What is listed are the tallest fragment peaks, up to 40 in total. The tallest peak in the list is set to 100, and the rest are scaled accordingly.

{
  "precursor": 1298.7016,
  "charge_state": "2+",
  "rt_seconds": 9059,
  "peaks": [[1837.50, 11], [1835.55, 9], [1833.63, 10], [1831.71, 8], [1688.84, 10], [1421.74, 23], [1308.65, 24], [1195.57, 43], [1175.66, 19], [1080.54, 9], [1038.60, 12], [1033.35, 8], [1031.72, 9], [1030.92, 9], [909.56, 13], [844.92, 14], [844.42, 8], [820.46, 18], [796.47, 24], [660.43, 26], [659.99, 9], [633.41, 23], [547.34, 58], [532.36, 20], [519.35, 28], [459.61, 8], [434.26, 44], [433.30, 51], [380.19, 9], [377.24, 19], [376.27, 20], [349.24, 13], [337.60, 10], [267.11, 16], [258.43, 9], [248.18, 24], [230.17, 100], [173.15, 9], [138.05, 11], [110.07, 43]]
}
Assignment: (tmt)-FGIIC(cam)MEDLIHEIYTVGK(tmt), very strong, 99%
Mods: a TMT 6/10/11-plex tag on the N-terminus, carbamidomethylation on C5 and a TMT 6/10/11-plex tag on K18; Molecular formula: C113[13C]8H192N24[15N]2O32S2; Calculated monoisotopic mass: 2595.3846 Da; Intensity explained: 81%; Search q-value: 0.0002; From protein: Large ribosomal subunit protein uL30 (Rpl7, P14148); Location: 204-221; Measured neutral mass: 2595.389 Da
Matched peaks:
mz,ion
110.07,H immonium
230.17,cleaved tag
267.11,internal HE
349.24,a(1)
376.27,y(1)
377.24,b(1)
380.19,internal IHE
433.30,y(2)
434.26,b(2)
519.35,a(3)
532.36,y(3)
547.34,b(3)
633.41,y(4)
660.43,b(4)
796.47,y(5)
820.46,b(5)
844.42,b(12)^2+
844.92,b(12)^2+ 13C
909.56,y(6)
1038.60,y(7)
1080.54,b(7)
1175.66,y(8)
1195.57,b(8)
1308.65,b(9)
1421.74,b(10)

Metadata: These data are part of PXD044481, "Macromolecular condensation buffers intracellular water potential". The sample analysed here came from Mus musculus. Sample conditions: material: primary lung fibroblasts; tmt channels: control, hypoosmotic, hyperosmotic, low temperature, high temperature (duplicates) mixed in one run. Proteins were proteolysed with trypsin. The instrument in this experiment was Q Exactive; ions were fragmented by HCD.